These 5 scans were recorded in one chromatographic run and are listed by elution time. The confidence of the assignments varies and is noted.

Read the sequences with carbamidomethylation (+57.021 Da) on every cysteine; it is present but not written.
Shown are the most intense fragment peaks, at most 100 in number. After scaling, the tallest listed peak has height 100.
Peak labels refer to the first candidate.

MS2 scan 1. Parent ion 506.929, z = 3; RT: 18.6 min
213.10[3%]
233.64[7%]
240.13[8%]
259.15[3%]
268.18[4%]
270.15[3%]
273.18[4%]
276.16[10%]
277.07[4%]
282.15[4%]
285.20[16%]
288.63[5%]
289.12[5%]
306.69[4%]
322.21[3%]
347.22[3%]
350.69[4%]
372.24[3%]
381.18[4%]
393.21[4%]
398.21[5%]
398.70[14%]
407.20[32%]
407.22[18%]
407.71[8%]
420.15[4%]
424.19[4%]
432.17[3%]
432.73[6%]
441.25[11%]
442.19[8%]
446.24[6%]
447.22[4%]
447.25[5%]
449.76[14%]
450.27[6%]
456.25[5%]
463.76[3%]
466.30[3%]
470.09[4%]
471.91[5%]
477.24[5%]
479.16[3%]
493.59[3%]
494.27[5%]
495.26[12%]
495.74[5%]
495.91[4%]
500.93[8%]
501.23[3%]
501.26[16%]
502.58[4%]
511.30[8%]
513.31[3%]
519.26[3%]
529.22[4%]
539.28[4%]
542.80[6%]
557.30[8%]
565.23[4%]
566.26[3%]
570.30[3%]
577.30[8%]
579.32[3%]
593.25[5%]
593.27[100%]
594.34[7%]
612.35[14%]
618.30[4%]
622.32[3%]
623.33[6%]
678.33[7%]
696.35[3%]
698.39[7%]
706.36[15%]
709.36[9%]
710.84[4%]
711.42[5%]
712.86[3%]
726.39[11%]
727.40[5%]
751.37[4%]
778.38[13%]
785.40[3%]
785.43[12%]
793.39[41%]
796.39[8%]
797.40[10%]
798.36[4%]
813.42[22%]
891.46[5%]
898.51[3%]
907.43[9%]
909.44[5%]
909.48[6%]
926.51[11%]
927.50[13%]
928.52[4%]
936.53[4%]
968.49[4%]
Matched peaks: 276.16 -> y2 +EK; 407.20 -> y3 +M; 593.27 -> y4 +W; 706.36 -> y5 +I; 793.39 -> y6 +S; 907.43 -> y7 +N; 285.20 -> b2 +KR; 511.30 -> b4 +PE; 612.35 -> b5 +T; 726.39 -> b6 +N; 813.42 -> b7 +S; 407.22 -> b7(2+); 926.51 -> b8 +I; 463.76 -> b8(2+); 622.32 -> b10(2+) +WM; 288.63 -> y4-NH3(2+); 495.74 -> y8-H2O(2+); 268.18 -> b2-NH3; 494.27 -> b4-NH3; 594.34 -> b5-H2O; 709.36 -> b6-NH3; 796.39 -> b7-NH3; 398.21 -> b7-H2O(2+); 398.70 -> b7-NH3(2+); 909.48 -> b8-NH3; 678.33 -> b11-NH3(2+); 785.43 -> a7; 898.51 -> a8; 500.93 -> precursor-H2O(3+); 501.26 -> precursor-NH3(3+); 442.19 -> internal PETN; 529.22 -> internal PETNS
Possible peptides:
1) KRPETNSIWMEK - 99%
Modified residues: none | Calculated monoisotopic mass: 1517.7660 Da | Cleavages seen: 8 of 11 | Residues the ladder does not order: K1-R2, P3-E4, E11-K12

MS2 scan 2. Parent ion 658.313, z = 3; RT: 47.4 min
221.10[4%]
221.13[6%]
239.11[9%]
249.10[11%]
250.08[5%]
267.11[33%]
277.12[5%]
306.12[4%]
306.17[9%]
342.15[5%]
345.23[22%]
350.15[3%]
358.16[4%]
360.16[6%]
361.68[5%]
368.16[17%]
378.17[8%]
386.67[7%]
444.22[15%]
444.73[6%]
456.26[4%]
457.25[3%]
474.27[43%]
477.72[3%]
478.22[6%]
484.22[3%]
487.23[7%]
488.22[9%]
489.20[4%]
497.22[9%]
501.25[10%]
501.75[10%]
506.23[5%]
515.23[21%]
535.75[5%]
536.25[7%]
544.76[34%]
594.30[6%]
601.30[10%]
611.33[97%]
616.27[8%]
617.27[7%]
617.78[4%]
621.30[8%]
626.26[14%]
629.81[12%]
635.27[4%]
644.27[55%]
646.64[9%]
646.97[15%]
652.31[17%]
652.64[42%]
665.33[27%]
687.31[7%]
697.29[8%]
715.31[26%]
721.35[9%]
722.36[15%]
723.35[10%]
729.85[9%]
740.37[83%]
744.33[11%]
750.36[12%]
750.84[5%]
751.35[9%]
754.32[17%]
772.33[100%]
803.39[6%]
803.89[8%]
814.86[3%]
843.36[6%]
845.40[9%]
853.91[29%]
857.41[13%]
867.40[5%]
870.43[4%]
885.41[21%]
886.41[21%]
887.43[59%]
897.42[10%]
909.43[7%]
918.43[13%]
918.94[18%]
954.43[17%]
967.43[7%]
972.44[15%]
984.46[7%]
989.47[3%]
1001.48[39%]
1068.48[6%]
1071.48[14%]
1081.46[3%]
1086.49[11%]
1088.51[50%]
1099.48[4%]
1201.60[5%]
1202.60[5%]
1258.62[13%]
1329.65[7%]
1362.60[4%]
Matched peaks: 345.23 -> y3 +GIR; 474.27 -> y4 +E; 611.33 -> y5 +H; 306.17 -> y5(2+); 740.37 -> y6 +E; 887.43 -> y7 +F; 444.22 -> y7(2+); 1001.48 -> y8 +N; 501.25 -> y8(2+); 1088.51 -> y9 +S; 544.76 -> y9(2+); 1201.60 -> y10 +L; 601.30 -> y10(2+); 1258.62 -> y11 +G; 629.81 -> y11(2+); 1329.65 -> y12 +A; 665.33 -> y12(2+); 729.85 -> y13(2+) +E; 803.39 -> y14(2+) +F; 853.91 -> y15(2+) +T; 918.43 -> y16(2+) +E; 267.11 -> b2 +HE; 368.16 -> b3 +T; 515.23 -> b4 +F; 644.27 -> b5 +E; 715.31 -> b6 +A; 358.16 -> b6(2+); 772.33 -> b7 +G; 386.67 -> b7(2+); 885.41 -> b8 +L; 972.44 -> b9 +S; 1086.49 -> b10 +N; 1362.60 -> b12 +FE; 814.86 -> b14(2+) +HE; 843.36 -> b15(2+) +G; 456.26 -> y4-H2O; 594.30 -> y5-NH3; 722.36 -> y6-H2O; 361.68 -> y6-H2O(2+); 984.46 -> y8-NH3; 1071.48 -> y9-NH3; 535.75 -> y9-H2O(2+); 536.25 -> y9-NH3(2+); 621.30 -> y11-NH3(2+); 845.40 -> y15-NH3(2+); 909.43 -> y16-H2O(2+); 249.10 -> b2-H2O; 350.15 -> b3-H2O; 497.22 -> b4-H2O; 626.26 -> b5-H2O; 697.29 -> b6-H2O; 754.32 -> b7-H2O; 867.40 -> b8-H2O; 954.43 -> b9-H2O; 477.72 -> b9-H2O(2+); 1068.48 -> b10-H2O; 239.11 -> a2; 487.23 -> a4; 616.27 -> a5; 687.31 -> a6; 744.33 -> a7; 857.41 -> a8; 652.31 -> precursor-H2O(3+); 652.64 -> precursor-NH3(3+); 277.12 -> internal FE; 360.16 -> internal ETF-H2O; 378.17 -> internal ETF; 501.75 -> y8(2+) isotope; 803.89 -> y14(2+) isotope; 886.41 -> b8 isotope; 918.94 -> y16(2+) isotope; 1202.60 -> y10 isotope
Possible peptides:
1) HETFEAGLSNFEHEGIR - 99%
Modified residues: none | Calculated monoisotopic mass: 1971.9075 Da | Cleavages seen: 15 of 16 | Residues the ladder does not order: I16-R17

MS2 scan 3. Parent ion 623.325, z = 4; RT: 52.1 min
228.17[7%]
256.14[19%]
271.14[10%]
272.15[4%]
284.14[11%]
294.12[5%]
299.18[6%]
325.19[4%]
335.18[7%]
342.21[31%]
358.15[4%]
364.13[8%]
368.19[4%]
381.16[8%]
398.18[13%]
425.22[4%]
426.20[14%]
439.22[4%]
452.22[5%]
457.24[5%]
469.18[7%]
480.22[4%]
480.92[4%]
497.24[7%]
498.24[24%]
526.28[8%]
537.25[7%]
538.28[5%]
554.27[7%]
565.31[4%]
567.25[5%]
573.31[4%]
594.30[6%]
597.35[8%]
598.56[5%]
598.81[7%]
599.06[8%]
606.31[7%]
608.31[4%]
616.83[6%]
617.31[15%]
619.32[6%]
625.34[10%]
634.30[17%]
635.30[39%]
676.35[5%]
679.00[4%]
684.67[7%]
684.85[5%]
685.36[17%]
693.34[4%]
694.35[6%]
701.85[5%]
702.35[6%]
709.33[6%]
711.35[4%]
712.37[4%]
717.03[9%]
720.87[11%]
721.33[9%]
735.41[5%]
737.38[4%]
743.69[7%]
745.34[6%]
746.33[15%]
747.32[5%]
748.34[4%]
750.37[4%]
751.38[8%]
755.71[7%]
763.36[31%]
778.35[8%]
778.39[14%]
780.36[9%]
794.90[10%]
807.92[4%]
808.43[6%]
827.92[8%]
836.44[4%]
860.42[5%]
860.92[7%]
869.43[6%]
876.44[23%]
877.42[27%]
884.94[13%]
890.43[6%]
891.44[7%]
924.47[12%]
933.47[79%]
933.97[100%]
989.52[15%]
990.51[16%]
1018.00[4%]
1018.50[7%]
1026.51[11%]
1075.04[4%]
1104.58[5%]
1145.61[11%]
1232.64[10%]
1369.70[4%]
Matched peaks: 335.18 -> y3 +GMK; 498.24 -> y4 +Y; 635.30 -> y5 +H; 763.36 -> y6 +Q; 876.44 -> y7 +L; 989.52 -> y8 +L; 1145.61 -> y10 +GV; 573.31 -> y10(2+); 1232.64 -> y11 +S; 616.83 -> y11(2+); 1369.70 -> y12 +H; 685.36 -> y12(2+); 457.24 -> y12(3+); 720.87 -> y13(2+) +A; 480.92 -> y13(3+); 778.39 -> y14(2+) +D; 827.92 -> y15(2+) +V; 884.94 -> y16(2+) +N; 933.47 -> y17(2+) +P; 1026.51 -> y18(2+) +W; 684.67 -> y18(3+); 1075.04 -> y19(2+) +P; 717.03 -> y19(3+); 598.56 -> y21(4+) +KN; 228.17 -> b2 +VK; 342.21 -> b3 +N; 625.34 -> b5 +PW; 836.44 -> b7 +PN; 701.85 -> b13(2+); 751.38 -> b14(2+) +V; 807.92 -> b15(2+) +L; 746.33 -> y6-NH3; 676.35 -> y12-H2O(2+); 924.47 -> y17-H2O(2+); 1018.00 -> y18-NH3(2+); 325.19 -> b3-NH3; 608.31 -> b5-NH3; 693.34 -> b13-NH3(2+); 597.35 -> a5; 256.14 -> internal PW-CO; 284.14 -> internal PW; 358.15 -> internal HYG; 398.18 -> internal NPW; 426.20 -> internal PNVD; 497.24 -> internal PNVDA; 526.28 -> internal KNPW; 634.30 -> internal PNVDAH; 709.33 -> internal PWPNVD; 598.81 -> y21(4+) isotope; 599.06 -> y21(4+) 2nd isotope; 702.35 -> b13(2+) isotope; 933.97 -> y17(2+) isotope; 1018.50 -> y18-NH3(2+) isotope
Possible peptides:
1) VKNPWPNVDAHSGVLLQHYGMK - 99%
Modified residues: none | Calculated monoisotopic mass: 2489.2638 Da | Cleavages seen: 19 of 21 | Residues the ladder does not order: G20-K22

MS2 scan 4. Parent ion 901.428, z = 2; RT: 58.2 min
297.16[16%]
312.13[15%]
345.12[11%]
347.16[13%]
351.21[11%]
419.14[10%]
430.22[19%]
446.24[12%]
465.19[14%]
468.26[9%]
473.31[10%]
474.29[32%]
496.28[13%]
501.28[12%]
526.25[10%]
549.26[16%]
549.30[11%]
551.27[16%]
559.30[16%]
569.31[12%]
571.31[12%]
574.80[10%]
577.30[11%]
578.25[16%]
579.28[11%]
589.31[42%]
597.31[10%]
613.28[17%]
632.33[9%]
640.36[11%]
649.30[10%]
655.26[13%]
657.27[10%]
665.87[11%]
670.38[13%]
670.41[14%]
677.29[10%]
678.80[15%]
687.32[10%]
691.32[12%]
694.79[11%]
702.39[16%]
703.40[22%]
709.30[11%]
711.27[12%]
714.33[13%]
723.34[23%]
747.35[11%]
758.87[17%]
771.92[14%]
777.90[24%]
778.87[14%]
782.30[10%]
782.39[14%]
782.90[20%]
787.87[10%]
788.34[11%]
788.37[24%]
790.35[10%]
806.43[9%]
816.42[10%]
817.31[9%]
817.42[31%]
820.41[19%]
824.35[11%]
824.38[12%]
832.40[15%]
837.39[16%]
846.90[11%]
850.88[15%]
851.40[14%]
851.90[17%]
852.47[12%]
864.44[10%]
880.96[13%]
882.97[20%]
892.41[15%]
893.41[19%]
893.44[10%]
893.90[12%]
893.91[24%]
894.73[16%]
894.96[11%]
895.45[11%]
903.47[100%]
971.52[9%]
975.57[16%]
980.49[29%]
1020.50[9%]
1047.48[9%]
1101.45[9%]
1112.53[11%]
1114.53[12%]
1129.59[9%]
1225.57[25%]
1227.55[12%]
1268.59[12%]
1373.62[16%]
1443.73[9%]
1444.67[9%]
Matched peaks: 474.29 -> y4; 589.31 -> y5 +D; 702.39 -> y6 +I; 817.42 -> y7 +D; 980.49 -> y8 +Y; 1225.57 -> y10 +NM; 613.28 -> y10(2+); 787.87 -> y13(2+) +MAF; 430.22 -> b4; 691.32 -> b6 +FN; 571.31 -> y5-H2O; 778.87 -> y13-H2O(2+); 892.41 -> precursor-H2O(2+)
Possible peptides:
1) LNMAFNMYDIDKNGR - 99%
Modified residues: none | Calculated monoisotopic mass: 1800.8287 Da | Cleavages seen: 9 of 14 | Residues the ladder does not order: L1-N2, M3-A4, K12-R15

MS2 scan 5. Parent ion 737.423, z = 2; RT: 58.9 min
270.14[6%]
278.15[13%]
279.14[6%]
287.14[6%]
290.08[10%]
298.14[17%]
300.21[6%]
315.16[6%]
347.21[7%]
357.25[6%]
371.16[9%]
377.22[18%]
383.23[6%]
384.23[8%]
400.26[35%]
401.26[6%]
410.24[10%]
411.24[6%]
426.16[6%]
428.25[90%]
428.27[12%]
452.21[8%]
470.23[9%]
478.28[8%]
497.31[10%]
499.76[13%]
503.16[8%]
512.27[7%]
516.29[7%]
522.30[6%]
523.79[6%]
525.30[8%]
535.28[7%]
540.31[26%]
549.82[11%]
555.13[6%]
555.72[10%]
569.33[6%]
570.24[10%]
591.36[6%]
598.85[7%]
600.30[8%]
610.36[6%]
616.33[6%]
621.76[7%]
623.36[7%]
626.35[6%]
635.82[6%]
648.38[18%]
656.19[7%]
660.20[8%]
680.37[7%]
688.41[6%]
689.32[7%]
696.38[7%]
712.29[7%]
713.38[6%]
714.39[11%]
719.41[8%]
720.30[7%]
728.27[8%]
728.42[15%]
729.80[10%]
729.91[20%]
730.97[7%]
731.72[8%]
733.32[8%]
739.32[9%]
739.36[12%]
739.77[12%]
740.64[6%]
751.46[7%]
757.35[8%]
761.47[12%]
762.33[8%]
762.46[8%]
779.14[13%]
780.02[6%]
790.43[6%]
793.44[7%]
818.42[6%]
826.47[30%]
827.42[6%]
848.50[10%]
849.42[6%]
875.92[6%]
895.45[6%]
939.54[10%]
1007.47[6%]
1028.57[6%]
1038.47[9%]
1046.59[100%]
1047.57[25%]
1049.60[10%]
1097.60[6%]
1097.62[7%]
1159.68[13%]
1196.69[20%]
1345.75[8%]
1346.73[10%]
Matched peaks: 278.15 -> y2 +MK; 377.22 -> y3 +V; 648.38 -> y6 +LGT; 761.47 -> y7 +I; 848.50 -> y8 +S; 1046.59 -> y10 +PT; 523.79 -> y10(2+); 1159.68 -> y11 +I; 1345.75 -> y13 +GE; 315.16 -> b3 +KGE; 428.25 -> b4 +I; 525.30 -> b5 +P; 626.35 -> b6 +T; 713.38 -> b7 +S; 826.47 -> b8 +I; 939.54 -> b9 +L; 1097.62 -> b11 +GT; 1196.69 -> b12 +V; 598.85 -> b12(2+); 1028.57 -> y10-H2O; 298.14 -> b3-NH3; 410.24 -> b4-H2O; 540.31 -> b11-H2O(2+); 497.31 -> a5; 728.42 -> precursor-H2O(2+); 569.33 -> internal PTSILG
Possible peptides:
1) KGEIPTSILGTVMK - 65%
2) KGEIPTSLLGTVMK - 30%
I/L variants: identical fragment masses.

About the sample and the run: Species: Adineta vaga. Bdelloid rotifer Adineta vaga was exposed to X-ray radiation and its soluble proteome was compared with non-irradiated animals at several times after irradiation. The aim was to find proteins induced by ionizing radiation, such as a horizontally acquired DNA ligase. Recorded for this sample: material: whole animal soluble protein extract. The digesting enzyme was trypsin. Run on timsTOF Pro.